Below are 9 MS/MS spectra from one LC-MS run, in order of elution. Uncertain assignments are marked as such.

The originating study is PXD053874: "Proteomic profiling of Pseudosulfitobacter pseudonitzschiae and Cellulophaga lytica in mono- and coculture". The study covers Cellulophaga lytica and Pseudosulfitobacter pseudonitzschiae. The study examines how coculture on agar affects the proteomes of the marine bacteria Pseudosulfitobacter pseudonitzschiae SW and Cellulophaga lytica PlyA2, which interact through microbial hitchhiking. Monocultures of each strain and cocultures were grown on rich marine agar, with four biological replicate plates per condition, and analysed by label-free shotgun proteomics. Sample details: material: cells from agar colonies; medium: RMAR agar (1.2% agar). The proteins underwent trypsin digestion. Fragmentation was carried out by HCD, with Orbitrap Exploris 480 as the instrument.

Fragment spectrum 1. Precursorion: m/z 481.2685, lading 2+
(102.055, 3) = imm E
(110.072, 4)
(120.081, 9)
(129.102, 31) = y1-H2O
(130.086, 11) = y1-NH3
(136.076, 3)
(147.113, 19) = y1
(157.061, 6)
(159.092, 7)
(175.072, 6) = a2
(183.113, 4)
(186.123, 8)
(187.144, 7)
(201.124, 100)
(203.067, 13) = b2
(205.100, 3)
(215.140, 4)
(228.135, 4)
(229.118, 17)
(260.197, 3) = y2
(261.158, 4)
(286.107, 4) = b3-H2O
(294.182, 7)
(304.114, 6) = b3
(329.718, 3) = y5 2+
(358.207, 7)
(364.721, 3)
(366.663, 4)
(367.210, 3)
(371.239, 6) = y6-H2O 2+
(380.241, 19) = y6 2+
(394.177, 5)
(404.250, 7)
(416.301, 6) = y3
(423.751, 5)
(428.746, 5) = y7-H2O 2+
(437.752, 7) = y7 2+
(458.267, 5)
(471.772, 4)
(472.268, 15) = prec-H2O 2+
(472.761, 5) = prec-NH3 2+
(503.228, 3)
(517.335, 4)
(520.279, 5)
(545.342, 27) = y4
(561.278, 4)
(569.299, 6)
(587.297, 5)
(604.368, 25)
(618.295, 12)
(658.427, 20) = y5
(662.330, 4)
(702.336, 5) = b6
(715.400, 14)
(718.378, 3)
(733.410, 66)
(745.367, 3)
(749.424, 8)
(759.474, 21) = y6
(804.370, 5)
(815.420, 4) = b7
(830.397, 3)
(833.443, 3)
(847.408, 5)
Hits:
1. SDTIERIK (confident)
Elemental formula: C40H72N12O15
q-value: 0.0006
Protein: Thioredoxin reductase (Celly_2496, F0RI32)
Measured neutral mass: 960.522 Da
Another precursor seems to contribute: DIESLKEK (2+, m/z 481.26): 229.118 = b2 | 404.250 = y3 | 517.335 = y4 | 604.368 = y5 | 733.410 = y6

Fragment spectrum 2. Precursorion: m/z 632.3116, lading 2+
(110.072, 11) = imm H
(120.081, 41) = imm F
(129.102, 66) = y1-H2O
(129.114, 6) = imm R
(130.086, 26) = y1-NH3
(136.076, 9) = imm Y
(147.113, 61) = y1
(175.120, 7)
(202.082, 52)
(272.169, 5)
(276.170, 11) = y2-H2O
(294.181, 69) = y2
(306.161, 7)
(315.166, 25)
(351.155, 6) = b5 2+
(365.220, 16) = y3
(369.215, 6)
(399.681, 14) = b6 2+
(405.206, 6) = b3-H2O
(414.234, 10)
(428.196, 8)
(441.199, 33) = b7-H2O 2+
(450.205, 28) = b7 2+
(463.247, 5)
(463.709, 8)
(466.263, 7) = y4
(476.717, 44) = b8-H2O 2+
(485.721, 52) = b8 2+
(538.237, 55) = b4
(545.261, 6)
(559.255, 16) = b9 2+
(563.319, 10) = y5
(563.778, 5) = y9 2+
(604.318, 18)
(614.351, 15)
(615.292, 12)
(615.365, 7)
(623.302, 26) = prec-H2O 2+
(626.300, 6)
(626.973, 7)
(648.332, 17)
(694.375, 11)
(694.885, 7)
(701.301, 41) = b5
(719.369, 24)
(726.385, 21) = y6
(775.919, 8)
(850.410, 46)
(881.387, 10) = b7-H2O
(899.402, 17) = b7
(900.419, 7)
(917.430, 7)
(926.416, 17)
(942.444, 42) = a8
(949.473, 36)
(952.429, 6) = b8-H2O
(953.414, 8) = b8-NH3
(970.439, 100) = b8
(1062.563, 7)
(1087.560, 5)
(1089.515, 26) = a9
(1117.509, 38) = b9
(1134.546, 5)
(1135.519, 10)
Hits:
1. HREDYPTAFK (likely)
2. HERDYPTAFK (unlikely)
These differ by one swap of neighbours.
Measured neutral mass: 1262.609 Da
Another precursor seems to contribute: SNIVMAGQTGTGK (2+, m/z 632.32): 202.082 = b2 | 315.166 = b3 | 414.234 = b4 | 648.332 = y7 | 719.369 = y8 | 850.410 = y9 | 949.473 = y10 | 1062.563 = y11

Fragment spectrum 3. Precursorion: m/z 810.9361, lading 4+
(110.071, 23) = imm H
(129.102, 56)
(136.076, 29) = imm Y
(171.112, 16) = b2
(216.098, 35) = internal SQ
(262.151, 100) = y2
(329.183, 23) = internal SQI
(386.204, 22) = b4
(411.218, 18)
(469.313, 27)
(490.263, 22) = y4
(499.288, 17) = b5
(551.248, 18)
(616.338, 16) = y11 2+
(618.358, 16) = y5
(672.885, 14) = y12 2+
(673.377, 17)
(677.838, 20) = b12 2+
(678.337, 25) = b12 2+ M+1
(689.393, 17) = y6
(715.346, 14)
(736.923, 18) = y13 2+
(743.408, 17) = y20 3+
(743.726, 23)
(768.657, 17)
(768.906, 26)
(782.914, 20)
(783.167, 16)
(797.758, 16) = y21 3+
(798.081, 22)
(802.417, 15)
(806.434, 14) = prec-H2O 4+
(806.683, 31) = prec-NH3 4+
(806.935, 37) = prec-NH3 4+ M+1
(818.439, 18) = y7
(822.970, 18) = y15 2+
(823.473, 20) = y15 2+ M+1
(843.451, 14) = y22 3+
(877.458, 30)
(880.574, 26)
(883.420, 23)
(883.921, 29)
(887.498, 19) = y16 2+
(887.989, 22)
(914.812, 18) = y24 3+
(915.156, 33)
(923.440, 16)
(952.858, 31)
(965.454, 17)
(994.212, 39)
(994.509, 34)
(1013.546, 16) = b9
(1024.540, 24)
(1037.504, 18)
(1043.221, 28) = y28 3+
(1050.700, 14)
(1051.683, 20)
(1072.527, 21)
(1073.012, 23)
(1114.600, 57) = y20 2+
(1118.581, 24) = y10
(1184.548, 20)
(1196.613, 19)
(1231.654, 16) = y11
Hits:
1. IGSQILTHYPEDIETAKIITAQEAKLDSR (confident)
Elemental formula: C142H234N38O48
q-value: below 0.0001
Protein: Magnesium chelatase subunit Chll (Celly_2532, F0RIK5)
Measured neutral mass: 3239.715 Da

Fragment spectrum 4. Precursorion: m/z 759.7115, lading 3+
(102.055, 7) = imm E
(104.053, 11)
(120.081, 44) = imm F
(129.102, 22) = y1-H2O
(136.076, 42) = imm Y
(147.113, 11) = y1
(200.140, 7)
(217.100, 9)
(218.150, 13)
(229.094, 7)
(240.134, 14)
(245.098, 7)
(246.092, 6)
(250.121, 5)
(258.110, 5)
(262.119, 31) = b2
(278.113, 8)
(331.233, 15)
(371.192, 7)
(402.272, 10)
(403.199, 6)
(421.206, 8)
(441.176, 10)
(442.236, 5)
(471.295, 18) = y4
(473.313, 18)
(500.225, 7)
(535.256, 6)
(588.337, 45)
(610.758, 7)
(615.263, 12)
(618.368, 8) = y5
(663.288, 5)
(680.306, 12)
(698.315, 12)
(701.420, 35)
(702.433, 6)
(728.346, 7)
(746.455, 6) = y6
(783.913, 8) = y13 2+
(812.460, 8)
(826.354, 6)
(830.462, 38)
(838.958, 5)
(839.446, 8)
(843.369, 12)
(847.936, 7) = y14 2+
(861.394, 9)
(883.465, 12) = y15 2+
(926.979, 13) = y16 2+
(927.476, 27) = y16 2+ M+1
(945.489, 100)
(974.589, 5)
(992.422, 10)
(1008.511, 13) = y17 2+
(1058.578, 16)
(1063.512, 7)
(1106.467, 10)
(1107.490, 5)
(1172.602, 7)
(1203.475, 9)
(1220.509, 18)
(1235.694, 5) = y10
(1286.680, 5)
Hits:
1. FNYSAQTTENFIDKFPNLK (confident)
Elemental formula: C105H153N25O32
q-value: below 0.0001
Protein: Xylose isomerase domain-containing protein TIM barrel (Celly_2488, F0RI24)
Measured neutral mass: 2276.113 Da
Another precursor seems to contribute: EKYNYYMNNLDEIDAALAK (3+, m/z 760.03): 218.150 = y2 | 331.233 = y3 | 402.272 = y4 | 473.313 = y5 | 535.256 = b4 | 588.337 = y6 | 698.315 = b5 | 701.420 = y7 | 830.462 = y8 | 945.489 = y9 | 992.422 = b7 | 1058.578 = y10 | 1106.467 = b8 | 1220.509 = b9

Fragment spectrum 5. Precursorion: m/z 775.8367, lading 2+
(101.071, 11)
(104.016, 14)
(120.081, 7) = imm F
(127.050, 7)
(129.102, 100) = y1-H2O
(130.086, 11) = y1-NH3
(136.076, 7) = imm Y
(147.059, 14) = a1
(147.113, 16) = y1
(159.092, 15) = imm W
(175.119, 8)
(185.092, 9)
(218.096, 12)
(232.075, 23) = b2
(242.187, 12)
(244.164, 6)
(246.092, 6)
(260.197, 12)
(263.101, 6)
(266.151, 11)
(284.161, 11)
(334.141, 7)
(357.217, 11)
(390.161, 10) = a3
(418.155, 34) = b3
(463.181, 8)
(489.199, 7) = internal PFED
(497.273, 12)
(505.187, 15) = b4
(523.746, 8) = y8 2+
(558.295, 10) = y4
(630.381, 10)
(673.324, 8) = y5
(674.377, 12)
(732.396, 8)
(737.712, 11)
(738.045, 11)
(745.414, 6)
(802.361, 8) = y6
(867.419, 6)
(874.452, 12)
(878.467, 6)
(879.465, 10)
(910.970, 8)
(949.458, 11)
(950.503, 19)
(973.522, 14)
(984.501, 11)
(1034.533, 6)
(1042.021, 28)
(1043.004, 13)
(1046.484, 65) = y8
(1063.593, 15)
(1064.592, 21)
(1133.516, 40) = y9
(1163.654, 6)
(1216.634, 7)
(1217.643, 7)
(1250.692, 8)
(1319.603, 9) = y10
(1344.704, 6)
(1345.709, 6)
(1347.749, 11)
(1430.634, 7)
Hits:
1. C[+71.0371]GWSPFEDYTFK (probable)
Protein: Dihydroorotase, multifunctional complex type (Celly_0991, F0RE58)
Measured neutral mass: 1549.659 Da

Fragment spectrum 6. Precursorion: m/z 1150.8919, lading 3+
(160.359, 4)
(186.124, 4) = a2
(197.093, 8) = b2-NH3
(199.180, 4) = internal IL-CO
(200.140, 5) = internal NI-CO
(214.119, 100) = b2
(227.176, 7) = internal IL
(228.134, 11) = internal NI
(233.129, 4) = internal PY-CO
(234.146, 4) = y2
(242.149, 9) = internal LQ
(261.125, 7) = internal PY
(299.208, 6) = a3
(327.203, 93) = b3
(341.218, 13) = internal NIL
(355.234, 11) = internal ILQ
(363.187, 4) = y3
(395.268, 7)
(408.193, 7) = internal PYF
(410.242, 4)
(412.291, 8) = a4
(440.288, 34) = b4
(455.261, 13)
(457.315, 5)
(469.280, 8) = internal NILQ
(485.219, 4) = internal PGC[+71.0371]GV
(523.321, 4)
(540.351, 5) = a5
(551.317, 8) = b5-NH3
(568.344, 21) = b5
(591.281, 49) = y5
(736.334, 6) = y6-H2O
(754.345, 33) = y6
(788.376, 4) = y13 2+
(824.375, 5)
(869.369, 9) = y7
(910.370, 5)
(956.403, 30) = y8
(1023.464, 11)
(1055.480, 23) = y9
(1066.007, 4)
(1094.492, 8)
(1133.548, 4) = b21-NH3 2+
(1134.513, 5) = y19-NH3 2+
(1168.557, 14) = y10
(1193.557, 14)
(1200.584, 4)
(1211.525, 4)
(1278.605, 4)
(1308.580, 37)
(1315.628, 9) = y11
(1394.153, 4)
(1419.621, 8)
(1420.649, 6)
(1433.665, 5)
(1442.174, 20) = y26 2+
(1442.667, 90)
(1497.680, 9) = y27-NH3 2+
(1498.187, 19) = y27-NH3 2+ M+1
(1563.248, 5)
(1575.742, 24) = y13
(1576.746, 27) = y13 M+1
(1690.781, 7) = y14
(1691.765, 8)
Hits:
1. VNILQPGC[+71.0371]GVGGHC[+71.0371]IAVDPYFIVSDYPMESK (probable)
Measured neutral mass: 3449.654 Da

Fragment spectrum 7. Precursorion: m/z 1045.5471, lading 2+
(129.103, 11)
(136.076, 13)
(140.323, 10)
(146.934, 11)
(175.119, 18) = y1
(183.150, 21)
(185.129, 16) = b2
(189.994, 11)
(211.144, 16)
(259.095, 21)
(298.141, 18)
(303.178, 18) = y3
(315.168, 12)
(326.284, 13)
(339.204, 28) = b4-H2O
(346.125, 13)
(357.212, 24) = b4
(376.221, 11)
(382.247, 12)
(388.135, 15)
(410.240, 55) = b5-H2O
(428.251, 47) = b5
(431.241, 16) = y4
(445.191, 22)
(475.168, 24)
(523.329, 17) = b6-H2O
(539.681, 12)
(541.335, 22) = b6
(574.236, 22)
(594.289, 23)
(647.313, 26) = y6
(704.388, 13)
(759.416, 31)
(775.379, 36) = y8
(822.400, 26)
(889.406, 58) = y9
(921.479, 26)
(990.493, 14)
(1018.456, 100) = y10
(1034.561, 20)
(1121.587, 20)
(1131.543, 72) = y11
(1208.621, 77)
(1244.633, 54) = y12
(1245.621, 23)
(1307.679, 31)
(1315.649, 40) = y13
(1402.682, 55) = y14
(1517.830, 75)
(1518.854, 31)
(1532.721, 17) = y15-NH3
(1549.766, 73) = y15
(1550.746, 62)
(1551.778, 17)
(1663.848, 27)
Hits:
1. AIATAIFSALLENGASEQGAR (confident)
Elemental formula: C90H148N26O31
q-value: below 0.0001
Protein: ATP synthase gamma chain (atpG, A0A9Q2NJM8)
Measured neutral mass: 2089.080 Da

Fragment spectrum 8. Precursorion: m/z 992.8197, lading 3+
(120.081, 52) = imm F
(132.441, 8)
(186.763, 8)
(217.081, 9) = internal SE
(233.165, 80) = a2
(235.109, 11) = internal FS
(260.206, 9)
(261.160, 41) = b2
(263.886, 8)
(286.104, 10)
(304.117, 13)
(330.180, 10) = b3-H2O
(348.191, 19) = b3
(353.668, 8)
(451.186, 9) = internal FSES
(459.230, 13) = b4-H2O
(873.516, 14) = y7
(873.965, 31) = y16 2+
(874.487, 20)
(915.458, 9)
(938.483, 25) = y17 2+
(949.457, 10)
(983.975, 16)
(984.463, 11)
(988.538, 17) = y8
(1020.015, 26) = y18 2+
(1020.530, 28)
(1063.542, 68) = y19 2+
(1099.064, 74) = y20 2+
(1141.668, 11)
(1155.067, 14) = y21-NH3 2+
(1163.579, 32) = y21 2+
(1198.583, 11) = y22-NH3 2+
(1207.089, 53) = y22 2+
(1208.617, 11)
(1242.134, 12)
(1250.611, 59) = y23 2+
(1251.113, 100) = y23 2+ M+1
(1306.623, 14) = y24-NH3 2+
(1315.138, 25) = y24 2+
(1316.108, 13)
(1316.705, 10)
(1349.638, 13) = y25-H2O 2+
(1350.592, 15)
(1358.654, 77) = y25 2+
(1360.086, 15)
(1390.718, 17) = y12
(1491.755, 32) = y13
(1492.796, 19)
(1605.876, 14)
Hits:
1. LFSESSEASYEAAITSSIDDLSRQLEK (confident)
Elemental formula: C127H202N32O50
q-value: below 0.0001
Protein: Ribosomal subunit interface protein (Celly_2921, F0RC74)
Measured neutral mass: 2975.437 Da

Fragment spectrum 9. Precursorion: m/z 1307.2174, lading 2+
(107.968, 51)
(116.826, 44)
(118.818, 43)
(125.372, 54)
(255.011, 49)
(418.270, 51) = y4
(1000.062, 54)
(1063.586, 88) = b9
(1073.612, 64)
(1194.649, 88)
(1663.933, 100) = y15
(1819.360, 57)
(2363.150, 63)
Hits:
1. ILFDQGYILSYKVIEDAVQGTIK (possible)
Measured neutral mass: 2612.420 Da